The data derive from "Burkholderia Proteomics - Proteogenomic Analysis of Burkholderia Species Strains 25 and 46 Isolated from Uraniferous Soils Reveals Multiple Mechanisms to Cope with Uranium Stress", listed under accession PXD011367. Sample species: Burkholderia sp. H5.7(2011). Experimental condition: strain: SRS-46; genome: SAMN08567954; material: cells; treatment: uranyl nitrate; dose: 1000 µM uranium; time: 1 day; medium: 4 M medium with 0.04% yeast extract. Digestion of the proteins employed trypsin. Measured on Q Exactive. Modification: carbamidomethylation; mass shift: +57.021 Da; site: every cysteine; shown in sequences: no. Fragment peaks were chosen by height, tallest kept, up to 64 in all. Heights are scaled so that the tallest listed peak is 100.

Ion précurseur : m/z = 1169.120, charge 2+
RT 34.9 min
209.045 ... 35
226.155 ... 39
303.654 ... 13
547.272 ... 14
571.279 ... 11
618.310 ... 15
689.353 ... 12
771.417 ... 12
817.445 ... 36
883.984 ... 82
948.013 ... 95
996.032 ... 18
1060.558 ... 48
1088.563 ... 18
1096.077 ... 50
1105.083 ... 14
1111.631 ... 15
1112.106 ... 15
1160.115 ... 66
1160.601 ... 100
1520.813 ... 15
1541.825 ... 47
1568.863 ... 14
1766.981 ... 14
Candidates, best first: {"DLVDGAPKPVKEGVDKAAAEEAK": 0.99}
Chemical formula: C101H169N27O36
Calculated mass: 2336.2224 Da
Backbone bonds with an ion: 12 of 22
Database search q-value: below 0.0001
Order taken from the database: L2-D4, G5-A6, P7-K8, P9-E12, G13-D15, A19-E20
Fragment assignments:
  1160.601 precursor-NH3^2
  948.013 y19^2
  883.984 y17^2
  1160.115 precursor-H2O^2
  1096.077 b22^2
  1060.558 b21^2
  1541.825 y15
  226.155 int. PK
  817.445 y8
  996.032 b20^2
  1088.563 y11
  1520.813 b15
  618.310 y6
  1111.631 y22^2
  1766.981 y17
  547.272 y5
  771.417 y15^2
  689.353 y7
  571.279 b6